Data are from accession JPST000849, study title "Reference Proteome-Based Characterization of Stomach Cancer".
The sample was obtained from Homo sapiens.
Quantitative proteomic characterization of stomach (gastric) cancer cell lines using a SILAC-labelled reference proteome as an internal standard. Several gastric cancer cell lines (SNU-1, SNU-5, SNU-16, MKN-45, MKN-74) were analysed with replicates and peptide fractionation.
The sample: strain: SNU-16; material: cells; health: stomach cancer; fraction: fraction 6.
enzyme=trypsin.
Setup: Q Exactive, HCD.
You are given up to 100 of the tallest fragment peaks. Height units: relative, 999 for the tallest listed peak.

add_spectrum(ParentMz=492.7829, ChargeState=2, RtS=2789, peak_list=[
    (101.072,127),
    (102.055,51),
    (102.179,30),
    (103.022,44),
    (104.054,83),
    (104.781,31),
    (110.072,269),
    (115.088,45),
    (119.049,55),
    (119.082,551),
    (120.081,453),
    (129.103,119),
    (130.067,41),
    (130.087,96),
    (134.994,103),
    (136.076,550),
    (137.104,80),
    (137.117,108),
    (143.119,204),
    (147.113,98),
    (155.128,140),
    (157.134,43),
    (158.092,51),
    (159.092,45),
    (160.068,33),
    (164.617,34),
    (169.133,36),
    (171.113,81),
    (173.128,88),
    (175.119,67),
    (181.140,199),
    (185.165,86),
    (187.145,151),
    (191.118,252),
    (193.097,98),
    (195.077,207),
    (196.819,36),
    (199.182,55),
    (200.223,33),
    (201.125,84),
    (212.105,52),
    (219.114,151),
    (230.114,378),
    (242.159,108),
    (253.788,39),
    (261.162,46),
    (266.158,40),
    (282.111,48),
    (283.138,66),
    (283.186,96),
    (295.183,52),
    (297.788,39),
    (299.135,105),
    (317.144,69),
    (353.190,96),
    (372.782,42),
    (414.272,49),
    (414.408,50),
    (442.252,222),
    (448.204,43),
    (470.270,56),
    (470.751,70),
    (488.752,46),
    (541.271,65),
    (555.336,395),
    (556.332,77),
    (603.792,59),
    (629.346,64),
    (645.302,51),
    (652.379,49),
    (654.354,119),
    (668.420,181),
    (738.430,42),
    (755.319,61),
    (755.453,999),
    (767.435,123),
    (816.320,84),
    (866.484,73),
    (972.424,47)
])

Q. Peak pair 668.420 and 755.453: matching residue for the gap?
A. The two peaks differ by 87.033; this matches serine (S), residue mass 87.032.

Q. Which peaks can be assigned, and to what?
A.
755.453,y6
120.081,immonium F
555.336,y4
230.114,b2
442.252,y3
181.140,y1
668.420,y5
101.072,immonium Q
299.135,b3-H2O
866.484,y7-NH3
317.144,b3
295.183,y2
212.105,b2-H2O
738.430,y6-NH3

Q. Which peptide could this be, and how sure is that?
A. TQSILFNR[+6.0201]
How sure: secure

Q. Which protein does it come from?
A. DnaJ homolog subfamily C member 13 (DNAJC13, O75165), residues 1375 to 1382.

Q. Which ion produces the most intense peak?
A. m/z 755.453 is identified as y6, representing the last 6 residues (SILFNR), charge 1+.

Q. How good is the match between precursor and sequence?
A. Taking 492.7821 as the calculated m/z, the error equals +1.7 ppm.

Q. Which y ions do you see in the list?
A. y1, y2, y3, y4, y5 and y6.